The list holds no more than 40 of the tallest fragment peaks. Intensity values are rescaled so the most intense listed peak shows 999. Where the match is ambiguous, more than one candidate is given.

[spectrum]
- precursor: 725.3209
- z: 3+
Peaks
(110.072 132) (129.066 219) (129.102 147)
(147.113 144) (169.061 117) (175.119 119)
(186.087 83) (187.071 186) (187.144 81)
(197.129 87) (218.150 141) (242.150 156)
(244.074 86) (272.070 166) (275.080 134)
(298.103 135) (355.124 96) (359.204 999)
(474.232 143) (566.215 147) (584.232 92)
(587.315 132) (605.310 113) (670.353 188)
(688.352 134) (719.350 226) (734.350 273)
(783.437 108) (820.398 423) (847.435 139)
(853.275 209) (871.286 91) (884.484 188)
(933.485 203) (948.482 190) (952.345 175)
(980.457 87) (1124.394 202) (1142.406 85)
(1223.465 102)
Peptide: EC(+57.02)EGEHEVN(+0.98)GVLTNC(+57.02)NIAK (85%); alternatively another sequence or form (15%)
Chemical formula: C87H140N26O35S2
Precursor error: -0.3 ppm
Explained intensity: 37%
Labelled peaks: 147.113 -> y1 | 218.150 -> y2 | 605.310 -> y5 | 719.350 -> y6 | 820.398 -> y7 | 933.485 -> y8 | 871.286 -> b7 | 1142.406 -> b10 | 129.102 -> y1-H2O | 272.070 -> b2-H2O | 853.275 -> b7-H2O | 952.345 -> b8-H2O | 1124.394 -> b10-H2O | 1223.465 -> b11-H2O | 110.072 -> Imm-H

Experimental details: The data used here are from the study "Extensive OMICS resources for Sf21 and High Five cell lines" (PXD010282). Species listed for the study: Spodoptera frugiperda and Trichoplusia ni. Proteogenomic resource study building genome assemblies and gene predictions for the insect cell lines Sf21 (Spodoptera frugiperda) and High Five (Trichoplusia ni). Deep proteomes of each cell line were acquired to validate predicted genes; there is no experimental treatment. Experimental condition: strain: Sf21; material: cells; extract: tryptic peptides, high pH reversed-phase prefractionated; method: MaxQuant Andromeda peak list, HCD FTMS. Proteins were proteolysed with trypsin. Fragment peaks have been charge-reduced to 1+ wherever their charge could be determined.